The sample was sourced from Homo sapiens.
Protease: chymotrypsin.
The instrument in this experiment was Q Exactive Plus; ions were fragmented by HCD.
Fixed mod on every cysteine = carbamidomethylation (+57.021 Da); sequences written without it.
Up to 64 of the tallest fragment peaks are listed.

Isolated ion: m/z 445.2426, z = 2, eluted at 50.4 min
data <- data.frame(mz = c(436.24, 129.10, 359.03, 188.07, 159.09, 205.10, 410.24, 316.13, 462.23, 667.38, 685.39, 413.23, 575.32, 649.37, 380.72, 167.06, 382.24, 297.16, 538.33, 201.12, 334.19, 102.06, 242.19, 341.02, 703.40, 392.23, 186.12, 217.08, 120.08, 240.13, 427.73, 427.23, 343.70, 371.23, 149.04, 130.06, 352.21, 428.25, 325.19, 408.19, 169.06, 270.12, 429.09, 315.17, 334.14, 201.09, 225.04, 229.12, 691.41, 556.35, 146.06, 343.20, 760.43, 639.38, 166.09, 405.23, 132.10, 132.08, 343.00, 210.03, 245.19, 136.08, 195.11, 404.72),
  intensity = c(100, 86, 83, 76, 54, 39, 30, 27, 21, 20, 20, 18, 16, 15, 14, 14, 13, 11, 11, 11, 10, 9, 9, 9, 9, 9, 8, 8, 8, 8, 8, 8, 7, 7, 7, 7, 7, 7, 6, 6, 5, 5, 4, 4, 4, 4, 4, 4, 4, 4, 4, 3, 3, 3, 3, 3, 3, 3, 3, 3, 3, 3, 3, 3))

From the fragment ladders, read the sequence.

The precursor appears at m/z 445.2426 with charge 2+; its neutral mass is 888.471 Da.

We read the y series from the C-terminus, starting from water plus a proton (19.018):
y1 205.10: +186.08 = W
y2 334.14: +129.04 = E
y3 462.23: +128.09 = K
y4 575.32: +113.09 = L/I
y6 760.43: +185.11 = tentatively G + K, order unknown
Last y -> MH+ (whole peptide): 129.05 = E

Beginning at a proton (1.007), read the b ions from the N-terminus:
b? 315.17: +314.16 = tentatively K + W, order unknown
b? 428.25: +113.08 = L/I
b? 556.35: +128.10 = K
b? 685.39: +129.04 = E
Gap between the last b ion and the whole peptide (MH+, less water): 186.08 = W

Combined: E[185.11 Da]LKEW. These steps give only the mass of each gap. Mass does not tell L from I, so L stands for either.

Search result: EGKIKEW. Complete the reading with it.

185.11 = GK (calculated 185.116)
Whole peptide: calculated 888.471 Da, measured 888.471.

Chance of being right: 99%
Peak identities:
205.10 y1+
334.14 y2+
462.23 y3+
575.32 y4+
352.21 y5++
760.43 y6+
380.72 y6++
315.17 b3+
428.25 b4+
556.35 b5+
685.39 b6+
343.20 b6++
316.13 y2-H2O+
343.70 y5-NH3++
169.06 b2-H2O+
297.16 b3-H2O+
410.24 b4-H2O+
538.33 b5-H2O+
667.38 b6-H2O+
334.19 b6-H2O++
102.06 a1+
436.24 parent-H2O++
186.12 internal-GK
242.19 internal-KI
371.23 internal-IKE
159.09 imm. W